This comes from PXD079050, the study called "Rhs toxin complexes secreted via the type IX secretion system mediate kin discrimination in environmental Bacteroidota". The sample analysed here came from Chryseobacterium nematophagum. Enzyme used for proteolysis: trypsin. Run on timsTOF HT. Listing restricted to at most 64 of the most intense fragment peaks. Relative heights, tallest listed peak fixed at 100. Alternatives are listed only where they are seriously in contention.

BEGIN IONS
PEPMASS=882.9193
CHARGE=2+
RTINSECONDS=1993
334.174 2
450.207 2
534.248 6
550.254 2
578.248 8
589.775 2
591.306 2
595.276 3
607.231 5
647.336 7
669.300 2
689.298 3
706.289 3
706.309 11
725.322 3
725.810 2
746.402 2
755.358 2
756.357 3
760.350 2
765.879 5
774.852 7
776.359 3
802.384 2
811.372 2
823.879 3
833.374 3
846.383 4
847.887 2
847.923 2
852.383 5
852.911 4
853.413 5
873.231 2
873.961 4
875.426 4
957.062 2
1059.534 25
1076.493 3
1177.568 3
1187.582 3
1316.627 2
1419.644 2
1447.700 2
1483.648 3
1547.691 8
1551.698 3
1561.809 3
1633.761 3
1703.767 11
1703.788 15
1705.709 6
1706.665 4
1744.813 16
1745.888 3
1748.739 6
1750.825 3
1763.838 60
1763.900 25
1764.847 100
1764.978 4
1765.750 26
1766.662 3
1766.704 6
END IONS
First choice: AYVDEQPSEVITEQ(deam)R
ID confidence: good
PTMs: deamidation on Q14 | Molecular formula: C75H117N19O30 | Cleavages seen: 8 of 14 | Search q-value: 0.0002 | Precursor neutral mass: 1763.824 Da
Annotation:
ion	m/z
b(3)	334.174
y(4)	534.248
a(5)	550.254
b(5)	578.248
y(5)	647.336
b(6)	706.309
y(6)	746.402
y(13) 2+	765.879
y(9)	1059.534
y(10)	1187.582
y(11)	1316.627